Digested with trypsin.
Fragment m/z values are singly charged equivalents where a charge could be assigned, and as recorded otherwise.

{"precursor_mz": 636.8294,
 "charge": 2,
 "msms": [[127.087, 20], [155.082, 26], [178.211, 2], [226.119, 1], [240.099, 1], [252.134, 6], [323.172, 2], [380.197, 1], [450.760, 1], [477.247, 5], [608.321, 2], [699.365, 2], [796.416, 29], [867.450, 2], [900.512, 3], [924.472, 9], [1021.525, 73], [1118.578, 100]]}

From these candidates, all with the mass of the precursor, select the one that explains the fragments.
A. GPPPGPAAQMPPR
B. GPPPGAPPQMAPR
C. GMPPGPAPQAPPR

B - GPPPGAPPQMAPR. Tally of matched b and y ions: 8 for A, 10 for B and 1 for C.

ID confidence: 0.99
Explained peaks:
y6	699.365
y7	796.416
y8	867.450
y9	924.472
y10	1021.525
y11	1118.578
y12^2+	608.321
b2	155.082
b3	252.134
b6	477.247
a2	127.087
int. PQ	226.119
int. PPQ	323.172